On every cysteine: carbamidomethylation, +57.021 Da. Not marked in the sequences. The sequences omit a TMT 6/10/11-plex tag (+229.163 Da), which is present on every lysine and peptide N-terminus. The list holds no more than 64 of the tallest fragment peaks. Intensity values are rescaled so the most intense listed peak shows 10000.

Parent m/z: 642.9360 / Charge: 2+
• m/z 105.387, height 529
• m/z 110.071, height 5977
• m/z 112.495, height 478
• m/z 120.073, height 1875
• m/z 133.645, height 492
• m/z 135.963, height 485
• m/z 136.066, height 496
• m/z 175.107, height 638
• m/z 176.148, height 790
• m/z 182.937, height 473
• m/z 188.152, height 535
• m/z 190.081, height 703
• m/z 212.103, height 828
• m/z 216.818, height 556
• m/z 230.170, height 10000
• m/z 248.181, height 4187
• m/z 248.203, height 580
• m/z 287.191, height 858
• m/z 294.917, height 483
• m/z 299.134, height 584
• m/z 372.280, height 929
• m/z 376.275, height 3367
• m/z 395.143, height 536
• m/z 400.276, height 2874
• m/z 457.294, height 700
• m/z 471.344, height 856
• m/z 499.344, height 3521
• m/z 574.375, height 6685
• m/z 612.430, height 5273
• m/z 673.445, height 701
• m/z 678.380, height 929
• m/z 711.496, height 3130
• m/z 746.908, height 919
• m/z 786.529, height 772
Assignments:
y1 +K	376.275
y3 +PT	574.375
y4 +V	673.445
y5 +L	786.529
b1 +G	287.191
b2 +L	400.276
b3 +V	499.344
b4 +L	612.430
b5 +V	711.496
a2	372.280
a3	471.344
cleaved tag	230.170
First choice: GLVLVPTK
Certainty: very strong, 99%
Theoretical neutral mass: 1283.8583 Da; Precursor error: -0.6 ppm; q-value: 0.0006; Protein match: Probable ATP-dependent RNA helicase DDX56 (DDX56, Q9NY93); Residues: 85-92; Protein's organism: Homo sapiens; Precursor neutral mass: 1283.857 Da; Stretches of unproven order: P6-T7

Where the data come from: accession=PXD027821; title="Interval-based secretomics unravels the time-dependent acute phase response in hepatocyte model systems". This sample is of Homo sapiens origin. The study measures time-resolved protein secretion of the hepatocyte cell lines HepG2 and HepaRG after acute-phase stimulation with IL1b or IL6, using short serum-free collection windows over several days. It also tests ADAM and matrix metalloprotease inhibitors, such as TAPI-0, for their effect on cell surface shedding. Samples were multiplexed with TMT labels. Experimental condition: material: secretome (cell culture supernatant). The peptides result from digestion with trypsin. Acquisition instrument: Q Exactive.